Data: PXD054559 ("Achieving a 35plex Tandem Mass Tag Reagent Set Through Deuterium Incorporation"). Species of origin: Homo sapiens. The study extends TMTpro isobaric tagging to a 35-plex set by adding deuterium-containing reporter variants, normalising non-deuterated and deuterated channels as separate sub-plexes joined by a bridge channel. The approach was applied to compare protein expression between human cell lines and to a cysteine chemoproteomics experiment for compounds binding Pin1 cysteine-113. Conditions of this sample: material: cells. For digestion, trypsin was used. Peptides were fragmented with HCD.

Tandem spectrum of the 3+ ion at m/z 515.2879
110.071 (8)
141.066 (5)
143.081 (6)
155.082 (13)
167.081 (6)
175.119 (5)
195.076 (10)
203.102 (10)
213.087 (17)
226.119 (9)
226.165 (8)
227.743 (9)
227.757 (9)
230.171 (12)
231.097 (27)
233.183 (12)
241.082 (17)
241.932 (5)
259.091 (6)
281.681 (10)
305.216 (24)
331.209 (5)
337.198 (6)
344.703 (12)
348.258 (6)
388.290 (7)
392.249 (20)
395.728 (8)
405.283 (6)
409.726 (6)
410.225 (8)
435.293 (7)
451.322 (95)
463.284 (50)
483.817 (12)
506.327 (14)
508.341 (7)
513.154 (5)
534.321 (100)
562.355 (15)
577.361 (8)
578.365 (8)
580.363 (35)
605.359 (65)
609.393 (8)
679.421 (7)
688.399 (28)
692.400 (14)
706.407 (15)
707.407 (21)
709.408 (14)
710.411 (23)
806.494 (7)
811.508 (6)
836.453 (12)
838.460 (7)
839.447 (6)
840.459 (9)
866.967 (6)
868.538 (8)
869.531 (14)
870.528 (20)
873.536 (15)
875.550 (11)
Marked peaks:
- internal-AA, 143.081
- internal-TE-CO, 203.102
- internal-TE-H2O, 213.087
- y1++, 226.165
- internal-TE, 231.097
- internal-EE-H2O, 241.082
- internal-EE, 259.091
- y2-H2O++, 281.681
- cleaved tag, 305.216
- b1, 392.249
- a2, 435.293
- y1, 451.322
- b2, 463.284
- a3, 506.327
- b3, 534.321
- y2-H2O, 562.355
- a4, 577.361
- y2, 580.363
- b4, 605.359
- b5-H2O, 688.399
- b5, 706.407
- y3, 709.408
- y4, 838.460
Leading candidate: (+304.21)-SAAATEEEK(+304.21)
ID confidence: confident, 99%
Mods: a TMTpro tag on the N-terminus and a TMTpro tag on K9 | Elemental formula: C53[13C]14H112N12[15N]4O24 | Monoisotopic mass: 1542.8386 Da | Precursor error: +2.1 ppm | Intensity explained: 61% | Bond coverage: 8 of 8 | Protein's organism: Homo sapiens | Neutral mass: 1542.842 Da | Stretches of unproven order: none